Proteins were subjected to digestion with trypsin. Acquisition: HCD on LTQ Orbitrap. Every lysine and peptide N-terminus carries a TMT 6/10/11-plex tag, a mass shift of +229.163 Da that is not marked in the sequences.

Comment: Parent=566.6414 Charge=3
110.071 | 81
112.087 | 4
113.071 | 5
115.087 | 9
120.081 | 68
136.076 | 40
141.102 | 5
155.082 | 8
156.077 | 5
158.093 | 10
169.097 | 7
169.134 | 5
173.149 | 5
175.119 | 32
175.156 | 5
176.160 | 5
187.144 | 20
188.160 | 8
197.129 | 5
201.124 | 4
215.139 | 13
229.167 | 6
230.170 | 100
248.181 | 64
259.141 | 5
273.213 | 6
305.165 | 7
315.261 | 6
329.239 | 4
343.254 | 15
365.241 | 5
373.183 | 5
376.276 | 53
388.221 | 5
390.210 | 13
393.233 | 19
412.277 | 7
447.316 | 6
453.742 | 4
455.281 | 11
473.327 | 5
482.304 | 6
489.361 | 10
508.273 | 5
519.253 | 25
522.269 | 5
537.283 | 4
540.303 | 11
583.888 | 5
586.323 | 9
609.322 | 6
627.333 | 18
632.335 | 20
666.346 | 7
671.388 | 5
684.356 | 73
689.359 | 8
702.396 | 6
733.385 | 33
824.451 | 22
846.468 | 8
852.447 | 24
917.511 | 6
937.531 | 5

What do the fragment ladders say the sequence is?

Precursor m/z = 566.6414, charge = 3+, neutral mass = 1696.902 Da.

The y-ion series, read from the C-terminus, with a start of 19.018 (water plus a proton):
y1 175.119: +156.101 = R
y3 390.210: +215.091 = possibly N + T, or Q + S (order not shown)
y4 519.253: +129.043 = E
y5 632.335: +113.082 = L/I
y6 733.385: +101.050 = T
y7 846.468: +113.083 = L/I
y8 917.511: +71.043 = A
What is left from the last y ion to MH+: 780.40 = a stretch of undetermined residues

b series, N-terminal residue first, counted from a proton (1.007):
b1 393.233: +392.226 = Y with the terminal +229.16
b2 540.303: +147.070 = F
b3 627.333: +87.030 = S
b4 684.356: +57.023 = G
b6 852.447: +168.091 = possibly A + P (order not shown)

Given the precursor mass, the b ion at 684.356 and the y ion at 917.511 break bonds that are 97.05 apart: P

Combined: YFSGPALTLE{215.091}R. These steps give only the mass of each gap. Read L as L or I.

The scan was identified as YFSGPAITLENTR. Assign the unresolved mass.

NT weighs 215.091, for the gap of 215.091.
Peptide mass: 1696.899 Da (calculated).

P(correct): 99%
Labelled peaks: R-NH3 immonium at 112.087, F immonium at 120.081, Y immonium at 136.076, int PA-CO at 141.102, int GP at 155.082, y1-NH3 at 158.093, int PA at 169.097, y1 at 175.119, int IT-CO at 187.144, int IT-H2O at 197.129, int IT at 215.139, cleaved tag at 230.170, y2-NH3 at 259.141, a1 at 365.241, y3-NH3 at 373.183, y3 at 390.210, b1 at 393.233, y4 at 519.253, b2 at 540.303, b3-H2O at 609.322, b3 at 627.333, y5 at 632.335, b4-H2O at 666.346, b4 at 684.356, y6 at 733.385, a6 at 824.451, y7 at 846.468, b6 at 852.447, y8 at 917.511